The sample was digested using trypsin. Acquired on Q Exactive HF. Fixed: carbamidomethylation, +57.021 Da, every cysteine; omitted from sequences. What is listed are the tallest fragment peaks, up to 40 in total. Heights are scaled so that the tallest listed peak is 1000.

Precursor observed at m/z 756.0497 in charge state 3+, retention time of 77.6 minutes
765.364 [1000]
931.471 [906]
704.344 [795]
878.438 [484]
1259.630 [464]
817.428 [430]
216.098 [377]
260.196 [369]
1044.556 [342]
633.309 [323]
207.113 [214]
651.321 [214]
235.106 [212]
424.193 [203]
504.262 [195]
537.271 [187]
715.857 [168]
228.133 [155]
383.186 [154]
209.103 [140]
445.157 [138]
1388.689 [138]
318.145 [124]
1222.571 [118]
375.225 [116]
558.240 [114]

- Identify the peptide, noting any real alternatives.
  AHSQINNIESQLNLAEEDIK - confident, 99%

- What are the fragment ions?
  765.364 b7, 931.471 y8, 704.344 y6, 878.438 b8, 817.428 y7, 216.098 SQ internal, 260.196 y2, 1044.556 y9, 633.309 y5, 651.321 b6, 424.193 b4, 504.262 y4, 537.271 b5, 228.133 IN internal, 383.186 b7²⁺, 209.103 b2, 445.157 AEED internal, 1388.689 y12, 1222.571 b11, 375.225 y3